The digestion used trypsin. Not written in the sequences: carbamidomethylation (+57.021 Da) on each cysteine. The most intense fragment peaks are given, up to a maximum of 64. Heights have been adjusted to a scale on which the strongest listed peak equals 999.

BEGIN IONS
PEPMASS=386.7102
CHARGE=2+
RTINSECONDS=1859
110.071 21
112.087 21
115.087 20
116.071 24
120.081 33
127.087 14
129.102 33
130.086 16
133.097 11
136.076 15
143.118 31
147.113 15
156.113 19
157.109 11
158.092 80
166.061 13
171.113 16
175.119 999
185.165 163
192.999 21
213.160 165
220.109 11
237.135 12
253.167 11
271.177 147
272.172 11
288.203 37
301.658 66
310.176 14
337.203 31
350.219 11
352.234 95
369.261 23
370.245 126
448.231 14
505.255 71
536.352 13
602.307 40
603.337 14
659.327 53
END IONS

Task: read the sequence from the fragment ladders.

Since the precursor at m/z 386.7102 has charge 2+, its neutral mass is 771.406 Da.

Here is the y series, read from the C-terminus and starting from water plus a proton (19.018):
y1 175.119: +156.101 = R
y2 288.203: +113.084 = L/I
y3 448.231: +160.028 = C(+57.02)
y4 505.255: +57.024 = G
y5 602.307: +97.052 = P
y6 659.327: +57.020 = G
Going from the last y ion to the whole peptide (MH+): 113.09 = L/I

Peptide match LGPGCLR; calc. mass 771.406 Da. The masses do not tell L from I, so that choice is not read from the ladders.

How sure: near certain
Peak annotations: 112.087 (imm(R-17)) | 143.118 (a2) | 157.109 (y1-18) | 158.092 (y1-17) | 171.113 (b2) | 175.119 (y1) | 271.177 (y2-17) | 288.203 (y2) | 301.658 (y5(2+)) | 448.231 (y3) | 505.255 (y4) | 602.307 (y5) | 659.327 (y6)